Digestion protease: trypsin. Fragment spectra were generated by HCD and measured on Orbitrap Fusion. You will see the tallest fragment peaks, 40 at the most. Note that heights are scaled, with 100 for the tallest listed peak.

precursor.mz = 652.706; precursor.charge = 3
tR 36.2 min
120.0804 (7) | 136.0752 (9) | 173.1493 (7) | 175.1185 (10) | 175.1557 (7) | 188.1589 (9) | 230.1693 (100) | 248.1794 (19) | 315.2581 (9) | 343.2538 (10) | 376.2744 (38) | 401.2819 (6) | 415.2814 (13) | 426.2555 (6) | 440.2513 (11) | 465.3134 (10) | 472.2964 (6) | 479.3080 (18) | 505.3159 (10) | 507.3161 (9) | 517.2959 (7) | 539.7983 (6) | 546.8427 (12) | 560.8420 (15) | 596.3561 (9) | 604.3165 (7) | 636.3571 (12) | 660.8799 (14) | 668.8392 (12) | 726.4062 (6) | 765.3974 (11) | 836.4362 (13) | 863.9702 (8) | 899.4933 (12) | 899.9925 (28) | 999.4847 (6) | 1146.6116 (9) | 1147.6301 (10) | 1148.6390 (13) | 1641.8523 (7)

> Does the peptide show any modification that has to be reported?
Yes, a TMT 6/10/11-plex tag on the N-terminus, a TMT 6/10/11-plex tag on K2 and a TMT 6/10/11-plex tag on K10.

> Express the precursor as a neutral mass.
1955.096 Da; that is (m/z − 1.00728) times 3.

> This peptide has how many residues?
It contains 10 residues.

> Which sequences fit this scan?
[TMT6plex]-LK[TMT6plex]EQYAEMEK[TMT6plex] (0.98)

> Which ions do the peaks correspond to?
136.08 immonium Y; 230.17 cleaved tag; 315.26 a1; 343.25 b1; 376.27 y1; 415.28 b3^2; 479.31 b4^2; 505.32 y2; 560.84 b5^2; 596.36 b6^2; 636.36 y3; 660.88 b7^2; 726.41 b8^2; 765.40 y4; 836.44 y5

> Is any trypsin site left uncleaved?
Missed cleavages: 1; C-terminal to K2.

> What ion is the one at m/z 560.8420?
Identity of m/z 560.8420: b5^2 - the first 5 residues (LKEQY), charge 2+.

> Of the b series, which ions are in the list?
b1, b3, b4, b5, b6, b7 and b8.